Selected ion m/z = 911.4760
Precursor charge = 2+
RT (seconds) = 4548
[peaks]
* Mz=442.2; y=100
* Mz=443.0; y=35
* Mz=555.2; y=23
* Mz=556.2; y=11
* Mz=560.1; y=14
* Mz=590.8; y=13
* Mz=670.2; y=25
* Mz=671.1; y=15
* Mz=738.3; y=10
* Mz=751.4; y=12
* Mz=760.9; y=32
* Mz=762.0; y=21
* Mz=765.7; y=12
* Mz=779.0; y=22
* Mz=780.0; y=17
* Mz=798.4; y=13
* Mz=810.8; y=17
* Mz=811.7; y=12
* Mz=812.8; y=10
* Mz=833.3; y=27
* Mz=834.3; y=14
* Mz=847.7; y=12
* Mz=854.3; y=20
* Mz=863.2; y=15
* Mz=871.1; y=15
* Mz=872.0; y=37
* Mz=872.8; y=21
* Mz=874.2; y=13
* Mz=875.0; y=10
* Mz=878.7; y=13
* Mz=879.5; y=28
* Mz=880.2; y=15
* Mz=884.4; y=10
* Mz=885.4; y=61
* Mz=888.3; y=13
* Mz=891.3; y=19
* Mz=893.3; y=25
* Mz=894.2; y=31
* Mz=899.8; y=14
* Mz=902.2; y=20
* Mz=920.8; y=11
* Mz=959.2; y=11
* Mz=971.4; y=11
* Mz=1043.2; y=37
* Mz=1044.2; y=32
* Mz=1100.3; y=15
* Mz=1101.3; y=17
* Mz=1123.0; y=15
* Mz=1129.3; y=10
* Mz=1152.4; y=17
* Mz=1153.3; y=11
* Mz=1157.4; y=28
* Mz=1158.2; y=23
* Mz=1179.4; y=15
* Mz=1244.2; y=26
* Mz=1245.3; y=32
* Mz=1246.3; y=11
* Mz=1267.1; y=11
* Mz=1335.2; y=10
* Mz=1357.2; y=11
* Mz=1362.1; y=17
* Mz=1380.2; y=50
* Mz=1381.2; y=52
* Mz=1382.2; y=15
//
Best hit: DSVYLSGGPLYDIPLGR - very high
PTMs: none
Precursor error: +3.6 ppm
Bonds covered: 9 of 16
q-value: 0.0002
Stretches of unproven order: D1-V3, Y4-L5, P9-L10, P14-R17
Peak identities: 442.2 [y4], 1381.2 [b13 iso1], 1380.2 [b13], 1043.2 [y9], 443.0 [y4 iso1], 760.9 [y14²⁺], 1157.4 [y11], 833.3 [y7], 1244.2 [y12], 670.2 [y6], 555.2 [y5], 1158.2 [y11 iso1], 779.0 [b8], 902.2 [precursor-H2O²⁺], 1152.4 [b11], 1100.3 [y10], 671.1 [y6 iso1], 834.3 [y7 iso1], 560.1 [b5-H2O], 971.4 [b10-H2O], 1153.3 [b11 iso1], 556.2 [y5 iso1], 1267.1 [b12]

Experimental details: The proteins had been digested by trypsin. Fragmentation was carried out by CID. Fragment masses are of low resolution, good to about 0.5 m/z.